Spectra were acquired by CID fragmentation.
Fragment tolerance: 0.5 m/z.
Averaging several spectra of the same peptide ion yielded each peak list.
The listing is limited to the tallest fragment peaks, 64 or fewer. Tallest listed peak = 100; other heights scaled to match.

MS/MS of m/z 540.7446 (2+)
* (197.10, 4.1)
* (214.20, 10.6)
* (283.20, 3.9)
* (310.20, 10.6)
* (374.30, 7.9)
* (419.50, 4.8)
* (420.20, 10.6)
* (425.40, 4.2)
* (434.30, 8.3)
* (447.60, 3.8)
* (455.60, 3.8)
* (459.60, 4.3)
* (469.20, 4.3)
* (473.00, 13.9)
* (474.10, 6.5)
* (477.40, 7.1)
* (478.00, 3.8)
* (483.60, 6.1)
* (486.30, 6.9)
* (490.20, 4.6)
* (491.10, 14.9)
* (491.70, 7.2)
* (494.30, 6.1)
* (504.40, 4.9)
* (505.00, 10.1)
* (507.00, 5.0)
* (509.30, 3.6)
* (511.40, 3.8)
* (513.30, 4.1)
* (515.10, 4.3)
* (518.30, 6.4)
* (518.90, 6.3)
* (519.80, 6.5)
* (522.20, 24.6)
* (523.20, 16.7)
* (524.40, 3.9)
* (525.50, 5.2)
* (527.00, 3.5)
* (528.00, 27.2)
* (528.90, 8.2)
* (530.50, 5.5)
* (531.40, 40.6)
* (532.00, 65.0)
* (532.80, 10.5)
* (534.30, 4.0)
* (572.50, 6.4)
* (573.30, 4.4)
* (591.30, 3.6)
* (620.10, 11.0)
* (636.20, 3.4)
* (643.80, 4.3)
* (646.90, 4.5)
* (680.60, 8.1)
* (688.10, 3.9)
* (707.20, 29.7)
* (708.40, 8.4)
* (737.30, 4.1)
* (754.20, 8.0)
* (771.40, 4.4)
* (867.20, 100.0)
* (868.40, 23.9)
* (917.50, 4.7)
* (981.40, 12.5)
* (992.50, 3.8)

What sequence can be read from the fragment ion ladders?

Neutral precursor mass: 1079.475 Da, from m/z 540.7446 at charge 2+.

y ladder from the C-terminus, baseline water + proton = 19.018:
y2 310.20: +291.18 = tentatively K/Q + Y, order unknown
y3 473.00: +162.80 = Y
y4 620.10: +147.10 = F
y5 707.20: +87.10 = S
y 867.20: +160.00 = tentatively C + G, order unknown
y 981.40: +114.20 = N
Spacing between the final y ion and MH+: 99.08 = V

Stepping through the b ions from the N-terminus, beginning from a proton (1.007):
b2 214.20: +213.19 = tentatively G + R, or N + V, order unknown
b 771.40: +557.20 = a stretch that the mass alone does not identify
From the final b ion to the full peptide (MH+, water subtracted): 291.07 = tentatively K/Q + Y, order unknown

Result: VN[gap 160.00]SFY[gap 291.18], incomplete where a mass is shown.

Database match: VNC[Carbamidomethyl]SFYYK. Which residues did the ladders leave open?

160.00: C[Carbamidomethyl], 160.031 by calculation
291.18: YK, 291.158 by calculation
Total: 1079.475 Da calculated, 1079.475 Da from the precursor.

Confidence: high
Peak assignments: 310.20 y2 | 473.00 y3 | 620.10 y4 | 707.20 y5 | 867.20 y6 | 434.30 y6 2+ | 981.40 y7 | 491.10 y7 2+ | 214.20 b2 | 771.40 b6 | 197.10 b2-NH3 | 591.30 b5-NH3 | 754.20 b6-NH3 | 532.00 prec-H2O 2+